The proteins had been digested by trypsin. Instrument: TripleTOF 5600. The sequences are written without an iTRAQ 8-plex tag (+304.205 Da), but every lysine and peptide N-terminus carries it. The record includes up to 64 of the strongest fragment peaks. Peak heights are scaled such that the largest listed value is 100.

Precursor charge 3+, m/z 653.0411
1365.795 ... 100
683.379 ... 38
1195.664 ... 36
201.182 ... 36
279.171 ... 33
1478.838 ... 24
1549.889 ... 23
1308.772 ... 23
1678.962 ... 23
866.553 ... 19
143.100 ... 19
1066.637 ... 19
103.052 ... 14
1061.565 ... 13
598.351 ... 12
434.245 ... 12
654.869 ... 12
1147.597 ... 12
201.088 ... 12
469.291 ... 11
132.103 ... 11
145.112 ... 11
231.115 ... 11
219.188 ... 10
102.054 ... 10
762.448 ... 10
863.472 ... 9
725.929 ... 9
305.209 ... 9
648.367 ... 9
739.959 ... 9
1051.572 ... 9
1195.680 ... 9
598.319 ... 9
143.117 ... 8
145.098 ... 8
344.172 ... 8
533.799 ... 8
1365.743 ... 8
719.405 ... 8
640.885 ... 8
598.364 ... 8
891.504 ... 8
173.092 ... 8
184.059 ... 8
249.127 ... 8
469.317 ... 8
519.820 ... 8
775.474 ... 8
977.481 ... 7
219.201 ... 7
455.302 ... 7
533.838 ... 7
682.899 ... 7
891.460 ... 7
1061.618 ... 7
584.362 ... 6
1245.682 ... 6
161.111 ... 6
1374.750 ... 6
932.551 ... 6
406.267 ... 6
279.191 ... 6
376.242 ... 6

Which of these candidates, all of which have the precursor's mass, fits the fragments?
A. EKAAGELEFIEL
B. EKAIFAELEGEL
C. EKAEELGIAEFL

C, that is, EKAEELGIAEFL. b and y ions matched: 5 for A, 5 for B and 20 for C.

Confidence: very strong
Ion assignments: imm(E) 102.054, y1 132.103, internal AE-CO 173.092, internal AE 201.088, y2 279.171, tag ion 305.209, a1 406.267, b1 434.245, b3++ 469.291, b4++ 533.838, b5++ 598.351, b6++ 654.869, b7++ 683.379, b8++ 739.959, y7 762.448, b9++ 775.474, b2 866.553, y8 891.504, b4 1066.637, b5 1195.680, b6 1308.772, b7 1365.795, b8 1478.838, b9 1549.889, b10 1678.962